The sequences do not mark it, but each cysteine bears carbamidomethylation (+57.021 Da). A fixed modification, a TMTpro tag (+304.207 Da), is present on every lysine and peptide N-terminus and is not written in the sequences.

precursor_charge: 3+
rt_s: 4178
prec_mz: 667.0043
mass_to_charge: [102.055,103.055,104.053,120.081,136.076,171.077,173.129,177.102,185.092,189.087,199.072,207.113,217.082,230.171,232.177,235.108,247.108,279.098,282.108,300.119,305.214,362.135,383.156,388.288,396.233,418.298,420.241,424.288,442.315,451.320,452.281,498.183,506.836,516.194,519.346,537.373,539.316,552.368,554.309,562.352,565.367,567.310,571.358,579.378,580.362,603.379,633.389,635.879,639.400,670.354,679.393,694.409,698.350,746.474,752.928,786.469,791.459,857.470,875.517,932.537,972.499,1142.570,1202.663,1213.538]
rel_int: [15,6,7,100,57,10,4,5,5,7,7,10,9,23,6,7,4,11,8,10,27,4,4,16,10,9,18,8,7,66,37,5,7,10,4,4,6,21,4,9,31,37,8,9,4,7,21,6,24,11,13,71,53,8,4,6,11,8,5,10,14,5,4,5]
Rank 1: DFMPSDTDFSTK - 0.99
Mods: only the fixed ones
Elemental formula: C76[13C]14H137N15[15N]4O29S
Monoisotopic mass: 1997.9901 Da
Matched intensity: 42%
Bonds covered: 7 of 11
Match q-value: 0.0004
Precursor neutral mass: 1997.991 Da
Order not shown by the fragments: P4-D8
Marked peaks: 104.05 is imm. M | 120.08 is imm. F | 282.11 is int. PSD-H2O | 300.12 is int. PSD | 305.21 is tag ion | 420.24 is b1 | 451.32 is y1 | 516.19 is int. PSDTD | 539.32 is a2 | 552.37 is y2 | 567.31 is b2 | 639.40 is y3 | 670.35 is a3 | 698.35 is b3 | 786.47 is y4 | 1213.54 is b8

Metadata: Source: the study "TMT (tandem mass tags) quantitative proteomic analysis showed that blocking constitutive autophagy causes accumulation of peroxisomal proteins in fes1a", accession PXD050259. The origin of the sample is Arabidopsis thaliana. Sample conditions: material: seedlings; medium: MS solid medium. Peptides were produced with trypsin as the protease. Note that the data were acquired on Q Exactive HF with HCD fragmentation.